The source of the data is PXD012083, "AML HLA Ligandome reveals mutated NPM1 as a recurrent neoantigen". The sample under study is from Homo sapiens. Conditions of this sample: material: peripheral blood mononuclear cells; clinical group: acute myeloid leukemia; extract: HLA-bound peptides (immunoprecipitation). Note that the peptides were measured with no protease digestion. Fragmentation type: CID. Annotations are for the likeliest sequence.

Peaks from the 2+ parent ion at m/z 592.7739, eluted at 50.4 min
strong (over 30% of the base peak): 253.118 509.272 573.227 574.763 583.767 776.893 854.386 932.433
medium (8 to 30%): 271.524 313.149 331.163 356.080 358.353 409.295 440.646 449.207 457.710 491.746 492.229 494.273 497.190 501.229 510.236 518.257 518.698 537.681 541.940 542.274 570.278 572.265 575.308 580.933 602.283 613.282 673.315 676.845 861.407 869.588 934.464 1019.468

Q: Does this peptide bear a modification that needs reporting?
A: None.

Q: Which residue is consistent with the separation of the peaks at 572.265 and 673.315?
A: The separation is 101.050, consistent with threonine (T) at residue mass 101.048.

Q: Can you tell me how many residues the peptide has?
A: Number of residues: 12.

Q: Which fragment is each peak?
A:
  253.12 y2
  313.15 b3-H2O
  331.16 b3
  457.71 b10-H2O^2
  491.75 y10^2
  501.23 b11-H2O^2
  510.24 b11^2
  572.27 b6
  583.77 prec-H2O^2
  613.28 y6
  673.32 b7
  854.39 y9
  932.43 b10
  1019.47 b11

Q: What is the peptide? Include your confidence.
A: SDKPGSTSTASF (high)

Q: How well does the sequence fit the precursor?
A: Theory gives m/z 592.7751; the error is then -2.1 ppm.

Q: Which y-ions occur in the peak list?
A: y2, y6, y9 and y10.

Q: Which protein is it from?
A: Vesicle-associated membrane protein-associated protein A (VAPA, Q9P0L0), residues 209 to 220.